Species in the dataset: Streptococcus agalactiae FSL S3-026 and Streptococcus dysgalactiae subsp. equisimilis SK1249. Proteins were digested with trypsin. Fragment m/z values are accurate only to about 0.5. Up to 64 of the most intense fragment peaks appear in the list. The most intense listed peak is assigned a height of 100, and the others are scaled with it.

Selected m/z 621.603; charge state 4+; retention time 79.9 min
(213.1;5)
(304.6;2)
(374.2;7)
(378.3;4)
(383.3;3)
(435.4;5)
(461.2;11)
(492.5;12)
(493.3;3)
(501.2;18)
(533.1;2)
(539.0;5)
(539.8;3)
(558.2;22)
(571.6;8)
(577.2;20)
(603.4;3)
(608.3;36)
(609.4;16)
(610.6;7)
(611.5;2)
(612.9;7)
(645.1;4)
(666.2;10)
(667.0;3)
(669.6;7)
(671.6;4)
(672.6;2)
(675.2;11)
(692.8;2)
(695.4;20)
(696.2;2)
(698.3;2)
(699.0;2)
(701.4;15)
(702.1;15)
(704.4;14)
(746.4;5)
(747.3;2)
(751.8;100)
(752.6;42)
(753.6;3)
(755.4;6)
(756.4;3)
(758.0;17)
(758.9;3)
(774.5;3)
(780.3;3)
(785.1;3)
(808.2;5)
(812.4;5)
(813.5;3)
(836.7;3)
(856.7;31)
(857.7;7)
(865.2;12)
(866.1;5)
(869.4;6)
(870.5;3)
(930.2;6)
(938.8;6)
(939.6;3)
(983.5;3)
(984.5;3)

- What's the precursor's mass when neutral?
  The expression (m/z − 1.00728) × 4 evaluates to 2482.383 Da.

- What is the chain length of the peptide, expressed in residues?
  A total of 24 residues.

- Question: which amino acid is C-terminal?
  Lysine, K.

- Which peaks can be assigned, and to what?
    374.2 y3
  461.2 y4
  608.3 y5
  755.4 y6
  812.4 y7
  869.4 y8
  983.5 y9
  492.5 y9^2
  577.2 y11^2
  758.0 y22^3
  213.1 b2
  383.3 b4
  666.2 b13^2
  865.2 b18^2
  751.8 y22-18^3
  695.4 y20-18^3 or y20-17^3
  701.4 b14^2 or y20^3
  756.4 y6 iso1
  813.5 y7 iso1
  870.5 y8 iso1
  984.5 y9 iso1

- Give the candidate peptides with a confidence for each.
  IVGIAIEHVDGLLAVNGGFFSNLK 0.90

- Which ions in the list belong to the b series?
  b2, b4, b13 and b18.

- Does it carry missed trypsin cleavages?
  Missed cleavages: none.

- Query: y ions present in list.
  y3, y4, y5, y6, y7, y8, y9, y11 and y22.

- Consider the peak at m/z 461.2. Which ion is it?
  The peak at m/z 461.2 is assigned to y4, which represents the last 4 residues (SNLK), charge 1+.